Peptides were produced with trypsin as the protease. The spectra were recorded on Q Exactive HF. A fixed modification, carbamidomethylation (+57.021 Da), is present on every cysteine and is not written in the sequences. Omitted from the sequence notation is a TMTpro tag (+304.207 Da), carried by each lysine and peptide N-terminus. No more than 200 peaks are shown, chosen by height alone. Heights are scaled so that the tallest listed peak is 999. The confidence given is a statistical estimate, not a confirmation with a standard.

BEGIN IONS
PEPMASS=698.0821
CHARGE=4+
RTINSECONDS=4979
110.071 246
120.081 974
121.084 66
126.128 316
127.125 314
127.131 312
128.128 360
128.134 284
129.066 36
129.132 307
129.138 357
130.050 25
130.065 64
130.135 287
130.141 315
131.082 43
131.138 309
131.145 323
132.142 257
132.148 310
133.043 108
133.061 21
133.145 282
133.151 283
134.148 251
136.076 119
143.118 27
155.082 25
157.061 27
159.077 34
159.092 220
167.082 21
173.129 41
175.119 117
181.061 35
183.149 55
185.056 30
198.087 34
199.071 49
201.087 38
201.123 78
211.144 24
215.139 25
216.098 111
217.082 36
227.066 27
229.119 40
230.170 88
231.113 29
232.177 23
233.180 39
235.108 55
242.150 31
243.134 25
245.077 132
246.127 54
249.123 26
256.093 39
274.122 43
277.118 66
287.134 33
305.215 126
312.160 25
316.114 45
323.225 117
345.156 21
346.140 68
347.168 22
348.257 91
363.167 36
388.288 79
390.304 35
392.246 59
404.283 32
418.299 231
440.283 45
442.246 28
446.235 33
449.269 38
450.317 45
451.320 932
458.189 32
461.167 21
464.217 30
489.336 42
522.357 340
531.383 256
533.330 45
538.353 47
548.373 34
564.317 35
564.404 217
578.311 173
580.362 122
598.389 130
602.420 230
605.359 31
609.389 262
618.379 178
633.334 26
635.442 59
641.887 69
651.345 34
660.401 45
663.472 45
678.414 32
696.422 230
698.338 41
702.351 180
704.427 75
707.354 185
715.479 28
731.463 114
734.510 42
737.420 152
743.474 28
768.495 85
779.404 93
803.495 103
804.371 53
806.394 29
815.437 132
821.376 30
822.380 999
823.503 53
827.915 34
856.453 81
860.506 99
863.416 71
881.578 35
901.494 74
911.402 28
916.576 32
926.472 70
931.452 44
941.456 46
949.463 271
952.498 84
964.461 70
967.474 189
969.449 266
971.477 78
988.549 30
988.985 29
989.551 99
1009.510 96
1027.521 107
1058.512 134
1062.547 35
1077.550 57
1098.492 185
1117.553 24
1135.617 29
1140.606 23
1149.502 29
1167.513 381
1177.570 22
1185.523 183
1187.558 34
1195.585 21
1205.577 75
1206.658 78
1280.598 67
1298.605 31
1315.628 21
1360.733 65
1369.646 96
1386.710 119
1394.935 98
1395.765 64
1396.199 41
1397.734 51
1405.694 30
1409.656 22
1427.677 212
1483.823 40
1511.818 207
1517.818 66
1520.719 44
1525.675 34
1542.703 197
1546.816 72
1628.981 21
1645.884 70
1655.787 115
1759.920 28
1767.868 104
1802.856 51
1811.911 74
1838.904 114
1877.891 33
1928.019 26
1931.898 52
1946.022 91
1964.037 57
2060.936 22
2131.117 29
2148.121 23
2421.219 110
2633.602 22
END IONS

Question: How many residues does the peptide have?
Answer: Residues: 20.

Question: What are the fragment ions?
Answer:
451.320,y1
522.357,y2
609.389,y3
696.422,y4
856.453,y5
971.477,y6
1058.512,y7
1205.577,y8
392.246,b1
449.269,b2
578.311,b3
707.354,b4
822.380,b5
969.449,b6
1098.492,b7
1185.523,b8
1298.605,b9
1369.646,b10
678.414,y4-H2O
1187.558,y8-H2O
1315.628,y9-H2O
1802.856,y14-H2O
804.371,b5-H2O
1167.513,b8-H2O
1280.598,b9-H2O
941.456,a6
131.082,int(AS-CO)
159.077,int(AS)
173.129,int(SL-CO)
198.087,int(SQ-H2O)
199.071,int(ES-H2O)
201.123,int(SL)
216.098,int(SQ)
217.082,int(ES)
227.066,int(ED-H2O)
235.108,int(FS)
245.077,int(ED)
249.123,int(FE-CO)
277.118,int(FE)
287.134,int(ASQ)
316.114,int(GEE)
345.156,int(SQF-H2O)
363.167,int(SQF)
120.081,immonium F
133.043,immonium C(cam)
305.215,intact tag
126.128,tag reporter
127.125,tag reporter
127.131,tag reporter
128.128,tag reporter
128.134,tag reporter
129.132,tag reporter
129.138,tag reporter
130.135,tag reporter
130.141,tag reporter
131.138,tag reporter
131.145,tag reporter
132.142,tag reporter
132.148,tag reporter
133.145,tag reporter
133.151,tag reporter
134.148,tag reporter
121.084,immonium F+i

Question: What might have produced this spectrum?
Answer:
#1 SGEEDFESLASQFSDCSSAK (prob. 99%)

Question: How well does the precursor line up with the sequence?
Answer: Theory gives m/z 698.0821; the error is then -0.1 ppm.